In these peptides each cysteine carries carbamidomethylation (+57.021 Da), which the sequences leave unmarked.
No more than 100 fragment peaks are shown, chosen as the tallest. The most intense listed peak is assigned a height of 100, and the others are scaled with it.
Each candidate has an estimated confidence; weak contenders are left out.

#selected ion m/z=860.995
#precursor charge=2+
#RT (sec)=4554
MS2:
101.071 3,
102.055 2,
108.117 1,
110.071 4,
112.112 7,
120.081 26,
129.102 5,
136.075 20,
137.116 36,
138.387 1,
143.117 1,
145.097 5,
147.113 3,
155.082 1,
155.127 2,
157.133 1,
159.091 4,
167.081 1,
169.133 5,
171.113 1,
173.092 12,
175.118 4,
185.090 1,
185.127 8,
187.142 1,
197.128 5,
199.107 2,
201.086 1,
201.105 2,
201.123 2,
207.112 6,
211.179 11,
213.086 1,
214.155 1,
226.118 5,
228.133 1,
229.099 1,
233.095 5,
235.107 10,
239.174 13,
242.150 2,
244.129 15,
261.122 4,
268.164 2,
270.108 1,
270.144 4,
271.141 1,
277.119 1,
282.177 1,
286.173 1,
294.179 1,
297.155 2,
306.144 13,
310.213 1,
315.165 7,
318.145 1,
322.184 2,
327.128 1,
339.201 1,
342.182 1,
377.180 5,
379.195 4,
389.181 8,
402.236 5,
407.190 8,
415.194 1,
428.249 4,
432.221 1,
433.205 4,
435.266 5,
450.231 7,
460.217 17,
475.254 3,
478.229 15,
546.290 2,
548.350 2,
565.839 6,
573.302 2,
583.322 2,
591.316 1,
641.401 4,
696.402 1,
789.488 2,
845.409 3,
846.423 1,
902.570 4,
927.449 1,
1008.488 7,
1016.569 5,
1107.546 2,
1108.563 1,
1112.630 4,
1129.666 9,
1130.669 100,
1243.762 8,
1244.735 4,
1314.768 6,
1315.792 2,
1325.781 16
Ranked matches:
- TAAYAIPMLQLLLHR[Label:13C(6)15N(4)], 99%
Modified residues: a heavy SILAC label on R15; Theoretical neutral mass: 1719.9734 Da; Share of listed intensity explained: 54%; Backbone bonds with an ion: 11 of 14; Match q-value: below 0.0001; Taxon: Homo sapiens; Measured neutral mass: 1719.975 Da; Residues whose order the peaks leave open: T1-A2, P7-M8, Q10-L11
Ion assignments: y9 (1130.669), imm Y (136.075), b5-H2O (460.217), b5 (478.229), b3 (244.129), int. AAY (306.144), b2 (173.092), int. AY (235.107), b4-H2O (389.181), y1 (185.127), y10 (1243.762), b4 (407.190), a5 (450.231), y9 2+ (565.839), int. AY-CO (207.112), int. AAYA (377.180), a2 (145.097), y3 (435.266), b3-H2O (226.118), imm H (110.071), y7 (902.570), a4 (379.195), imm Q (101.071), y2 (322.184), int. PMLQL (583.322), b6-H2O (573.302), int. PM-CO (201.105), y6 (789.488), y4 (548.350), int. LQ (242.150), int. IPM (342.182), b6 (591.316), int. LQ-CO (214.155), b2-H2O (155.082), int. PM (229.099)

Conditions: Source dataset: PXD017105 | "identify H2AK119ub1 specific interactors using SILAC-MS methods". The sample material stems from Homo sapiens. The study seeks nuclear proteins that bind specifically to nucleosomes carrying H2A lysine 119 monoubiquitination. Immobilised unmodified H2A or H2AK119ub1 mononucleosomes were incubated with SILAC light or heavy 293T nuclear extracts, and the pull-downs were combined and analysed in forward and label-swapped reverse experiments, each in duplicate. Sample conditions: strain: HEK293T; material: nuclear extract pull-down; extract: mononucleosome pull-down, in-gel digest; bait: H2AK119ub1 mononucleosome and unmodified H2A mononucleosome mixed. For digestion, trypsin was used. Fragmentation: HCD; instrument: Q Exactive.